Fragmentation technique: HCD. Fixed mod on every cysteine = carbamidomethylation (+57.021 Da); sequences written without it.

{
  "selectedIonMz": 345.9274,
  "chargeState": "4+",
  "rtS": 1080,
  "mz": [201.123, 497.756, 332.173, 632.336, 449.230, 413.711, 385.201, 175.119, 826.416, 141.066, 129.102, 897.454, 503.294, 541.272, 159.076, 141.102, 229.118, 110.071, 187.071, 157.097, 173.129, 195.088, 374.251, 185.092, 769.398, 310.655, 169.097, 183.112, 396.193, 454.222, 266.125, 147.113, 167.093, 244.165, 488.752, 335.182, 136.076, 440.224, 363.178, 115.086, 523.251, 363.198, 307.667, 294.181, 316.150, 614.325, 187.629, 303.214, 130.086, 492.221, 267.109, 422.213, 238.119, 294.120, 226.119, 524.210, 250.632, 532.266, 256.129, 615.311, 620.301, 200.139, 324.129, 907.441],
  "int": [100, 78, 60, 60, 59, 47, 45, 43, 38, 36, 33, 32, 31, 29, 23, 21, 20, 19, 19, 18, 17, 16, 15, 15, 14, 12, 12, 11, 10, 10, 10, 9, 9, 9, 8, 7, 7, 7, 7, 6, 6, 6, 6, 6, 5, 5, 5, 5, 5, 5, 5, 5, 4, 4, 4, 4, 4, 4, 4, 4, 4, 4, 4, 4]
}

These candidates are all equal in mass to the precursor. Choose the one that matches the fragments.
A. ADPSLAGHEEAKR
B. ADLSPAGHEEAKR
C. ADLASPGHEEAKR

It is B, ADLSPAGHEEAKR.

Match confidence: confident
Peak annotations:
- imm H, 110.071
- internal PA-CO, 141.102
- internal SP-CO, 157.097
- a2+, 159.076
- internal GH-CO, 167.093
- internal PA, 169.097
- internal LS-CO, 173.129
- y1+, 175.119
- internal LS-H2O, 183.112
- internal SP, 185.092
- b2+, 187.071
- y3++, 187.629
- internal GH, 195.088
- internal AK, 200.139
- internal LS, 201.123
- internal PAG, 226.119
- internal DL, 229.118
- internal SPA-H2O, 238.119
- internal SPA, 256.129
- internal AGH, 266.125
- internal HE, 267.109
- y2+, 303.214
- y5-H2O++, 307.667
- internal DLS, 316.150
- internal GHE, 324.129
- y9+++, 332.173
- internal PAGH, 363.178
- y3+, 374.251
- y6++, 385.201
- y7++, 413.711
- y8-H2O++, 440.224
- y8++, 449.230
- y9-H2O++, 488.752
- internal PAGHE, 492.221
- y9++, 497.756
- y4+, 503.294
- y10-H2O++, 532.266
- y10++, 541.272
- y5-H2O+, 614.325
- y5-NH3+, 615.311
- y5+, 632.336
- y6+, 769.398
- y7+, 826.416
- y8+, 897.454